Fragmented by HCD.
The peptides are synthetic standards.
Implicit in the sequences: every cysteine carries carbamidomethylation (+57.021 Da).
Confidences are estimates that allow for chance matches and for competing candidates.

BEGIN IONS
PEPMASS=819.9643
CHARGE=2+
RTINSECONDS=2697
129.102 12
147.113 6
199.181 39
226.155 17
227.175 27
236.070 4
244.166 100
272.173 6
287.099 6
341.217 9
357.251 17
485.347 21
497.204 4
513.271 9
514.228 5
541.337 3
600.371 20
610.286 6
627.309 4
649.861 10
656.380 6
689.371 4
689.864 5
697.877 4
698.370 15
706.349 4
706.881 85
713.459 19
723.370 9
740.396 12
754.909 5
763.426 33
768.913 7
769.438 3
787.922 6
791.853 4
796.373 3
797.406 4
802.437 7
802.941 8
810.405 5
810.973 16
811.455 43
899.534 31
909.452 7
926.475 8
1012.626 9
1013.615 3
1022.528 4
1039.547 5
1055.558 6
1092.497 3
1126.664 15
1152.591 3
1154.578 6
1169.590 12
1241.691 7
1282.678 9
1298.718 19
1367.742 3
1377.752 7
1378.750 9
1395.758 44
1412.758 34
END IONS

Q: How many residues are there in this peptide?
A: Residue count: 14.

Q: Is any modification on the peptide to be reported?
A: No.

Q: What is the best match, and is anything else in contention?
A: LLNGDNLWIDKLPK - very high

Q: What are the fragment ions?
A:
- 129.102: y1-H2O
- 147.113: y1
- 199.181: a2
- 226.155: y2-H2O
- 227.175: b2
- 244.166: y2
- 287.099: internal-NGD
- 341.217: b3
- 357.251: y3
- 485.347: y4
- 513.271: b5
- 600.371: y5
- 610.286: b6-NH3
- 627.309: b6
- 649.861: y11^2
- 689.371: b12-H2O^2
- 689.864: b12-NH3^2
- 697.877: y12-H2O^2
- 698.370: y12-NH3^2
- 706.881: y12^2
- 713.459: y6
- 723.370: b7-NH3
- 740.396: b7
- 754.909: y13-NH3^2
- 763.426: y13^2
- 810.973: parent-H2O^2
- 811.455: parent-NH3^2
- 899.534: y7
- 909.452: b8-NH3
- 926.475: b8
- 1012.626: y8
- 1022.528: b9-NH3
- 1039.547: b9
- 1126.664: y9
- 1154.578: b10
- 1241.691: y10
- 1282.678: b11
- 1298.718: y11
- 1377.752: b12-H2O
- 1378.750: b12-NH3
- 1395.758: b12
- 1412.758: y12

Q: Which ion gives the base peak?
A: The ion y2 accounts for m/z 244.166: the last 2 residues (PK), charge 1+.

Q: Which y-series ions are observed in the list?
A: y1, y2, y3, y4, y5, y6, y7, y8, y9, y10, y11, y12 and y13.

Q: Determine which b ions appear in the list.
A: b2, b3, b5, b6, b7, b8, b9, b10, b11 and b12.

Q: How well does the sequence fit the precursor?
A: Computed m/z 819.9643, giving 0.0 ppm error.